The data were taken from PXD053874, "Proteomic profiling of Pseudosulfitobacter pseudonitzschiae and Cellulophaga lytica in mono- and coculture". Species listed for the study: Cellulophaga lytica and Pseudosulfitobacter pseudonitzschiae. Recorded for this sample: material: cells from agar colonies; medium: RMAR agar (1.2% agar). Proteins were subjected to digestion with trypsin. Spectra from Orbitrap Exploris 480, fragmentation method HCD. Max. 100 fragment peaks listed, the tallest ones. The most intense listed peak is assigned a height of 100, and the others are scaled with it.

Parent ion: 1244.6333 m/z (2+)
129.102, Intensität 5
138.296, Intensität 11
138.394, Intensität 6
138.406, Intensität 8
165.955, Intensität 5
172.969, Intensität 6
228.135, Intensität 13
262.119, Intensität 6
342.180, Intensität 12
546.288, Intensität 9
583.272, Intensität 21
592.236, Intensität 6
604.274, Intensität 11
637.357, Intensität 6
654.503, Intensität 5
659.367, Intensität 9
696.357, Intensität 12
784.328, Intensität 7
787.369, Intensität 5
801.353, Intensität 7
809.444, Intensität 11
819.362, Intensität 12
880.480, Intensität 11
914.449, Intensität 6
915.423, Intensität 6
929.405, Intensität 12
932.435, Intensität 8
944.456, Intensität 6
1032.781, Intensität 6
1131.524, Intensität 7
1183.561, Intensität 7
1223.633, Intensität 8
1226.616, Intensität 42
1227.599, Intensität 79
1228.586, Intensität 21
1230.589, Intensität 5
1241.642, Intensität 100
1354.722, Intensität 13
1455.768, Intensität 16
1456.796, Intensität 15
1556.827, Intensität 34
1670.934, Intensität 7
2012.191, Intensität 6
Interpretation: VQNFDNTITTIPTYALISDSFK (prob. 99%)
PTMs: none
Chemical formula: C113H174N26O37
Monoisotopic mass: 2487.2533 Da
Precursor mass error: -0.5 ppm
Backbone bonds with an ion: 12 of 21
Taxon: Cellulophaga lytica
Neutral mass: 2487.252 Da
Annotated peaks: 583.272: y5, 696.357: y6, 809.444: y7, 880.480: y8, 1241.642: y11, 1354.722: y12, 1455.768: y13, 1556.827: y14, 228.135: b2, 342.180: b3, 604.274: b5, 819.362: b7, 932.435: b8, 129.102: y1-H2O, 1223.633: y11-H2O, 801.353: b7-H2O, 914.449: b8-H2O, 915.423: b8-NH3, 1230.589: b11-NH3, 262.119: int NF